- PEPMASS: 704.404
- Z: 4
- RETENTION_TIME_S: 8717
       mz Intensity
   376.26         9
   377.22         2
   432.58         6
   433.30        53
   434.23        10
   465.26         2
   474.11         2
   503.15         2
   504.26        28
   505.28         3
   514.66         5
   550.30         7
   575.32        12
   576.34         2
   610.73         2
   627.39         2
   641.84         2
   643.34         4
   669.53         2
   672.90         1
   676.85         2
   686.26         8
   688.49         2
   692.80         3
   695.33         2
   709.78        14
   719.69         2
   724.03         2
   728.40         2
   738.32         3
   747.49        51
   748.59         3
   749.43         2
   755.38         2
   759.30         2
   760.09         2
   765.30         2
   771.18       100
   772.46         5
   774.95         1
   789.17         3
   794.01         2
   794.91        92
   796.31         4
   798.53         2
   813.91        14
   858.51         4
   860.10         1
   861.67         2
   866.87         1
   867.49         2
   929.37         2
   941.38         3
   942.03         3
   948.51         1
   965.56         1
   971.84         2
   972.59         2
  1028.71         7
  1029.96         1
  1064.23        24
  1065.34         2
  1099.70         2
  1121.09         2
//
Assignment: (tmt)-LEADAEAVAWNPVHPIIAIAAGK(tmt), almost certain
Modified residues: a TMT 6/10/11-plex tag on the N-terminus and a TMT 6/10/11-plex tag on K23
Bonds covered: 7 of 22
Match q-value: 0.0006
Protein: Ribosome biogenesis protein BOP1 (PAPYR_6258, A0ABQ8UIA5)
Residues: 286-308
Precursor neutral mass: 2813.587 Da
Residues whose order the peaks leave open: L1-A9, W10-V13, H14-A18
Ion assignments: 376.26 y1 | 377.22 y1 iso1 | 433.30 y2 | 434.23 y2 iso1 | 504.26 y3 | 505.28 y3 iso1 | 575.32 y4 | 576.34 y4 iso1 | 688.49 y5 | 798.53 b13²⁺ | 1064.23 b18²⁺ | 1099.70 b9

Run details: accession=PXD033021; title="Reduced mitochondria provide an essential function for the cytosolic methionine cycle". The biological material was derived from Paratrimastix pyriformis. Conditions of this sample: material: cells; tmt channels: differential centrifugation subcellular fractions (LOPIT). Proteins were subjected to digestion with trypsin. Instrument: Orbitrap Fusion; fragmentation: CID. Fragment m/z values are accurate only to about 0.5.